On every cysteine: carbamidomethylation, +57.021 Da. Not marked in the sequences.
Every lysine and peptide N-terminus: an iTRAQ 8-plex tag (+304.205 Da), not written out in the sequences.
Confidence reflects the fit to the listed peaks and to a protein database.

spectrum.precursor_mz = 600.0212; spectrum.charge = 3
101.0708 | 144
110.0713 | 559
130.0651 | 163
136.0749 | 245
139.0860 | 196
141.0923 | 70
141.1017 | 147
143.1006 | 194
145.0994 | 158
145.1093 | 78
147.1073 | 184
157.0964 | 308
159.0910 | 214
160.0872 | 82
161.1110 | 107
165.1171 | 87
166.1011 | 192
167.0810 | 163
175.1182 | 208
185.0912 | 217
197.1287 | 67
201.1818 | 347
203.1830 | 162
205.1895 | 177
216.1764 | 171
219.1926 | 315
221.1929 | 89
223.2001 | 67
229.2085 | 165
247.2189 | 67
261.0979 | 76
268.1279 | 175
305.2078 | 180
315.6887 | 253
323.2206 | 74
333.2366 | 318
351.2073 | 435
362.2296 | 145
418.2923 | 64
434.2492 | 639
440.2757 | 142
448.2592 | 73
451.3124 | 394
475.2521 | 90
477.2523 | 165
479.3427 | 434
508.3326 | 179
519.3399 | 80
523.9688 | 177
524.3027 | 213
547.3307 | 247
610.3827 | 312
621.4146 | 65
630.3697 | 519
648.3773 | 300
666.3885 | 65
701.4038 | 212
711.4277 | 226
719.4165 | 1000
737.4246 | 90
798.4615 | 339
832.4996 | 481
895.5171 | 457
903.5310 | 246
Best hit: EITALAPSIM[+15.9949]K
Estimated probability: 0.99
Monoisotopic mass: 1797.0531 Da
Precursor mass error: -6.3 ppm
Bonds covered: 9 of 10
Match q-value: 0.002
Residues whose order the peaks leave open: I9-M10
Matched peaks: y1 = 451.31 | y3 = 711.43 | y4 = 798.46 | y5 = 895.52 | y5^2+ = 448.26 | b1 = 434.25 | b2 = 547.33 | b3 = 648.38 | b4 = 719.42 | b5 = 832.50 | b6 = 903.53 | b3-H2O = 630.37 | b4-H2O = 701.40 | a2 = 519.34 | intact tag = 305.21

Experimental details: Digestion enzyme: trypsin. Acquisition instrument: Q Exactive.